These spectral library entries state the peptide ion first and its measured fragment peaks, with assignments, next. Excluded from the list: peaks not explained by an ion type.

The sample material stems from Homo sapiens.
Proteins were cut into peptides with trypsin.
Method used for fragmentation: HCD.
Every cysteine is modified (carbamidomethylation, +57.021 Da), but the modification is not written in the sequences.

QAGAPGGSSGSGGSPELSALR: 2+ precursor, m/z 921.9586
101.072	3 <a1>
172.110	5 <a2>
175.120	8 <y1>
200.104	12 <b2>
212.104	8 <internal PGG>
226.120	6 <internal GAP>
239.116	5 <b3-H2O>
257.126	14 <b3>
283.141	9 <internal GAPG>
299.137	6 <internal PGGS>
300.169	4 <a4>
310.152	15 <b4-H2O>
311.134	7 <b4-NH3>
328.162	15 <b4>
446.279	9 <y4>
465.210	3 <b6-NH3>
498.259	9 <internal PELSA>
559.364	4 <y5>
749.369	10 <y17-H2O++>
758.378	100 <y17++>
785.455	14 <y7>
793.891	6 <y18++>
872.489	5 <y8>
912.952	30 <precursor-H2O++>
929.514	4 <y9>
986.533	10 <y10>
1073.571	6 <y11>
1130.583	10 <y12>
1217.615	10 <y13>
1304.644	6 <y14>
1361.675	7 <y15>
1418.691	7 <y16>
1515.749	47 <y17>
Match probability: 0.99

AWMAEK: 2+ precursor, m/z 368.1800
129.103	51 <y1-H2O>
130.087	17 <y1-NH3>
147.113	30 <y1>
159.092	16 <imm W>
230.129	50 <a2>
258.124	24 <b2>
258.146	22 <y2-H2O>
276.156	18 <y2>
324.148	19 <y5-NH3++>
332.130	9 <internal MAE>
347.194	33 <y3>
389.163	1 <b3>
478.234	100 <y4>
664.311	15 <y5>
Match probability: 0.98